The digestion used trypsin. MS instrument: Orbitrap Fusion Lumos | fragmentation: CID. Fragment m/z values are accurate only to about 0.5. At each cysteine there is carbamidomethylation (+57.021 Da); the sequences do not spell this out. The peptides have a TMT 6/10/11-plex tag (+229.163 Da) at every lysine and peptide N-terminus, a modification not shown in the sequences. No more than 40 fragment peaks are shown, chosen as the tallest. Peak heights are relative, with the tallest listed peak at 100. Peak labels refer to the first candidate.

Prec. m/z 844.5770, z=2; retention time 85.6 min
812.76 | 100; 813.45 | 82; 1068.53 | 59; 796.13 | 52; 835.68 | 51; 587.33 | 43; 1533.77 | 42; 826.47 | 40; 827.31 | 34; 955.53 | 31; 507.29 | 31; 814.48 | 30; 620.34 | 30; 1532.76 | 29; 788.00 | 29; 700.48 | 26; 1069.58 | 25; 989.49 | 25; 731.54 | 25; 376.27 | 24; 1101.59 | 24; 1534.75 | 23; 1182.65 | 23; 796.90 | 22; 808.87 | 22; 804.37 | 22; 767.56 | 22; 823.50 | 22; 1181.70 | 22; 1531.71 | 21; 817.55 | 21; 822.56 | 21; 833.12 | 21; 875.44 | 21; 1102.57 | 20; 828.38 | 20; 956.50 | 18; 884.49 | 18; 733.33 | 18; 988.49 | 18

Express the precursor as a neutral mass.
Mass (neutral) 1687.139 Da, computed as (m/z − 1.00728) × 2.

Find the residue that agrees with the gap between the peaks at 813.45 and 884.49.
Peak-to-peak difference 71.04; matches alanine (A), residue mass 71.04.

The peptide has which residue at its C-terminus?
The residue is lysine (K).

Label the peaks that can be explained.
y1 +K (376.27), y2 +M (507.29), y3 +I (620.34), y4 +I (733.33), y5 +A (804.37), y6 +A (875.44), y7 +L (988.49), y8 +I (1101.59), b1 +K (587.33), b2 +I (700.48), b3 +L (813.45), b4 +A (884.49), b5 +A (955.53), b6 +I (1068.53), b7 +I (1181.70), precursor-H2O^2+ (835.68), b3 isotope (814.48), b5 isotope (956.50), b6 isotope (1069.58), y8 isotope (1102.57)

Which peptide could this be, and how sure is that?
KILAAIIMK (99%)